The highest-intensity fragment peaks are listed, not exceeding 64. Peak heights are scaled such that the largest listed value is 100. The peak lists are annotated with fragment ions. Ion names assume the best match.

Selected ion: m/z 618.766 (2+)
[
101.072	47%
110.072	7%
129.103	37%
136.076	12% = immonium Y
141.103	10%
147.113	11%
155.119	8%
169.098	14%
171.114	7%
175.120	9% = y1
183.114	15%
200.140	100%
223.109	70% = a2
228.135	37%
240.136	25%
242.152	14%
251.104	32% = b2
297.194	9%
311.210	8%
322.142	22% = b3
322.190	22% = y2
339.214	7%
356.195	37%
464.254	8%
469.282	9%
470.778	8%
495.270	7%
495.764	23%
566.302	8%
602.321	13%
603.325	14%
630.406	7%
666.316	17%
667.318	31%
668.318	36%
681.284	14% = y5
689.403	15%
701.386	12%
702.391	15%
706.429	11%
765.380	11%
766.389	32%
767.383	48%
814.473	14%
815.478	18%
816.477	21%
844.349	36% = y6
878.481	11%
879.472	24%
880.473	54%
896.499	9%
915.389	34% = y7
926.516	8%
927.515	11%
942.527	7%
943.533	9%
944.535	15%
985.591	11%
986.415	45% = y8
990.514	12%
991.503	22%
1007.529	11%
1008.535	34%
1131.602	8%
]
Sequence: SYAAYEDDFR
How sure: 99%
Modified residues: none
Calculated mass: 1235.5095 Da
Share of listed intensity explained: 23%
Backbone bonds with an ion: 6 of 9
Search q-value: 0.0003
Protein match: Menaquinol oxidoreductase (C3Y92_18535, A0A4P6HPB2)
Location: 310-319
Precursor neutral mass: 1235.517 Da
Cleavage: one end was not made by the enzyme
Order not fixed by the main ion series: S1-Y2, E6-D8

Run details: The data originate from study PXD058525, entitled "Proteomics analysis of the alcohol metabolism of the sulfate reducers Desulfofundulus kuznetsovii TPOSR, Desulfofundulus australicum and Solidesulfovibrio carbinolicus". The digesting enzyme was trypsin. Instrument: Orbitrap Exploris 480; fragmentation: HCD.